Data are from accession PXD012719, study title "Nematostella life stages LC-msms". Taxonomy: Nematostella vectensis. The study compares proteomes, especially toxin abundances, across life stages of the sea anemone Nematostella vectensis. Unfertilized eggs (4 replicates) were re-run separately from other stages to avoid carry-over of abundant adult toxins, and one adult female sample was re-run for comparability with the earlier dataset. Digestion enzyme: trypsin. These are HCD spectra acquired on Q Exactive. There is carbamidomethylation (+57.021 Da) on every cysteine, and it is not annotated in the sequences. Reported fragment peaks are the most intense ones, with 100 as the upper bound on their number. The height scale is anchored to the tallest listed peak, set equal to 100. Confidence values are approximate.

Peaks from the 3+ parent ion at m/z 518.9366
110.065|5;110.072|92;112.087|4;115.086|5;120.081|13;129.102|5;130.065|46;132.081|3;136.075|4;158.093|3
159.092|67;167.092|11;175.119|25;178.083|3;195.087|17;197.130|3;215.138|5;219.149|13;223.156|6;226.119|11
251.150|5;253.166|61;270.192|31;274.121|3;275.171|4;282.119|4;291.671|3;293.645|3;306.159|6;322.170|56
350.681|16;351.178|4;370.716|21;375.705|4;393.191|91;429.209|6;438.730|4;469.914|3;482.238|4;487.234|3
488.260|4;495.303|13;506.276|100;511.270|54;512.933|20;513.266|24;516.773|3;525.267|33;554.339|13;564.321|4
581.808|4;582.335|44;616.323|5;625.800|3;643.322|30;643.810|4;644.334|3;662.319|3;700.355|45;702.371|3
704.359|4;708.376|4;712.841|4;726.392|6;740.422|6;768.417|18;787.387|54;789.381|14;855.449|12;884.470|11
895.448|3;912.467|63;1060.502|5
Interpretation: IRPQSWSGHIAM[+15.9949]R (firm)
Mods: oxidation on M12
Precursor error: -0.3 ppm
Cleavages seen: 9 of 12
Measured neutral mass: 1553.788 Da
Peak assignments:
* 175.119 = y1
* 393.191 = y3
* 506.276 = y4
* 322.170 = y5²⁺
* 700.355 = y6
* 350.681 = y6²⁺
* 787.387 = y7
* 487.234 = y8²⁺
* 1060.502 = y9
* 429.209 = y11³⁺
* 270.192 = b2
* 495.303 = b4
* 582.335 = b5
* 291.671 = b5²⁺
* 768.417 = b6
* 855.449 = b7
* 912.467 = b8
* 525.267 = b9²⁺
* 581.808 = b10²⁺
* 158.093 = y1-NH3
* 712.841 = y12-NH3²⁺
* 253.166 = b2-NH3
* 564.321 = b5-H2O
* 375.705 = b6-H2O²⁺
* 895.448 = b8-NH3
* 554.339 = a5
* 740.422 = a6
* 884.470 = a8
* 512.933 = parent-H2O³⁺
* 513.266 = parent-NH3³⁺
* 167.092 = GH-CO internal
* 195.087 = GH internal
* 223.156 = HI-CO internal
* 226.119 = PQ internal
* 251.150 = HI internal
* 274.121 = SW internal
* 282.119 = SGH internal
* 110.072 = imm(H)
* 112.087 = imm(R-NH3)
* 159.092 = imm(W)